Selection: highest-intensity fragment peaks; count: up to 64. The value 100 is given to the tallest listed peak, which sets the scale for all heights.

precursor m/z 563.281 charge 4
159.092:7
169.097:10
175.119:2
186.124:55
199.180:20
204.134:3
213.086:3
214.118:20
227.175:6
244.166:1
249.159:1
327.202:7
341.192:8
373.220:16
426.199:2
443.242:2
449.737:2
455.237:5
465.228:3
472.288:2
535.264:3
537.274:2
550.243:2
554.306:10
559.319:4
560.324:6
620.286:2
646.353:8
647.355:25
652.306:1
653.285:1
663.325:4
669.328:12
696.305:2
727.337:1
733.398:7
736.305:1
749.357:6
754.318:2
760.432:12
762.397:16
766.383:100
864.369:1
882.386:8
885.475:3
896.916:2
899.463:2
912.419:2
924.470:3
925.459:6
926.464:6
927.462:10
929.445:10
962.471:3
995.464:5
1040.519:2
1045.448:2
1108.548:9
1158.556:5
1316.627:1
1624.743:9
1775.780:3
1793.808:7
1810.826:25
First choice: NVIIWGNHSATQYPDVNHGK, 99%
Modified residues: none
Theoretical neutral mass: 2249.0978 Da
Share of listed intensity explained: 64%
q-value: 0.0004
Protein match: Malate dehydrogenase, cytoplasmic (NEMVEDRAFT_v1g185681, A7S4V3)
Position in protein: 180-199
Observed mass: 2249.095 Da
Order not shown by the fragments: N1-V2, G6-N7, S9-A10, T11-Q12, G19-K20
Identified fragments: 204.134 y2 | 341.192 y3 | 455.237 y4 | 554.306 y5 | 669.328 y6 | 766.383 y7 | 929.445 y8 | 465.228 y8^2 | 1158.556 y10 | 1316.627 y12 | 727.337 y13^2 | 1624.743 y15 | 1810.826 y16 | 962.471 y17^2 | 214.118 b2 | 327.202 b3 | 537.274 y5-NH3 | 652.306 y6-NH3 | 749.357 y7-NH3 | 912.419 y8-NH3 | 1793.808 y16-NH3 | 896.916 y16-H2O^2 | 186.124 a2 | 199.180 internal II-CO | 213.086 internal PD | 227.175 internal II | 426.199 internal PDVN | 159.092 imm(W)

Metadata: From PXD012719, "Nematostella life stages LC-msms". Sample origin: Nematostella vectensis. The study compares proteomes, especially toxin abundances, across life stages of the sea anemone Nematostella vectensis. Unfertilized eggs (4 replicates) were re-run separately from other stages to avoid carry-over of abundant adult toxins, and one adult female sample was re-run for comparability with the earlier dataset. Peptides were generated by digestion with trypsin. Recorded on Q Exactive. The software merged each recognised isotope cluster into one peak at charge 1.